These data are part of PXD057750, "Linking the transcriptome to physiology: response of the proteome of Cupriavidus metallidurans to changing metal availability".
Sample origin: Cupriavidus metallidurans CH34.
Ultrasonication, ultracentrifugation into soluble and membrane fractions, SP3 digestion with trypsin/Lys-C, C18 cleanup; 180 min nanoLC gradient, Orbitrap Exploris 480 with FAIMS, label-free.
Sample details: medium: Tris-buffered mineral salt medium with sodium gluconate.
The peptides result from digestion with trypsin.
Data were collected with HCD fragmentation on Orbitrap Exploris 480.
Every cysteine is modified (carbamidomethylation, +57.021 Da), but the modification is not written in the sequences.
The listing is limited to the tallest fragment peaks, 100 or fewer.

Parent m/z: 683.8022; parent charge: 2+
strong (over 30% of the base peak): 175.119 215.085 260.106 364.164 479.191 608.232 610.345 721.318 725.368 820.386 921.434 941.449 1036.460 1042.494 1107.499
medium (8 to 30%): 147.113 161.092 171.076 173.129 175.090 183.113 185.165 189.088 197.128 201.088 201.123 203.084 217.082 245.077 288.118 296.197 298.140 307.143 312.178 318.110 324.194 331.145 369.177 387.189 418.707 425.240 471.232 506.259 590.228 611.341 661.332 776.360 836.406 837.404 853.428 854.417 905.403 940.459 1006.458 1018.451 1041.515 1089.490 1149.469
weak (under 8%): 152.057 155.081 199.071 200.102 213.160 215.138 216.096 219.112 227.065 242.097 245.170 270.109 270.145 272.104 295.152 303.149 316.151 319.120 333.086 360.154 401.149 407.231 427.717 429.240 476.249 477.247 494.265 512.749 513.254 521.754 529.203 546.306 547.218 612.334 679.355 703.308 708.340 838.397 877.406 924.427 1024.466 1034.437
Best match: GAMADTVIEDGCK [almost certain]
PTMs: only the fixed ones; Mass error: -0.4 ppm; Explained intensity: 55%; Bonds covered: 10 of 12; From protein: UDP-3-O-acylglucosamine N-acyltransferase (lpxD, Q1LNE8); Location: 231-243; Neutral mass: 1365.590 Da; Order not shown by the fragments: G1-M3
Ion assignments:
- y1, 147.11
- y2, 307.14
- y3, 364.16
- y4, 479.19
- y5, 608.23
- y6, 721.32
- y7, 820.39
- y8, 921.43
- y9, 1036.46
- y10, 1107.50
- b3, 260.11
- b4, 331.15
- b6, 547.22
- y5-H2O, 590.23
- y6-H2O, 703.31
- y9-H2O, 1018.45
- y10-H2O, 1089.49
- b3-H2O, 242.10
- b6-H2O, 529.20
- a4, 303.15
- int(TV-CO), 173.13
- int(AM-CO), 175.09
- int(TV-H2O), 183.11
- int(VI-CO), 185.17
- int(DT-CO), 189.09
- int(DT-H2O), 199.07
- int(TV), 201.12
- int(AM), 203.08
- int(VI), 213.16
- int(DT), 217.08
- int(ED-H2O), 227.07
- int(ED), 245.08
- int(ADT-H2O), 270.11
- int(ADT), 288.12
- int(DTV-H2O), 298.14
- int(DTV), 316.15
- int(MAD), 318.11
- int(DGC), 333.09
- int(ADTV), 387.19
Likely also present: REFLDDEEDEA/2 at m/z 684.28, with b4 546.31, b5 661.33, b6 776.36, b7 905.40, b8 1034.44, b9 1149.47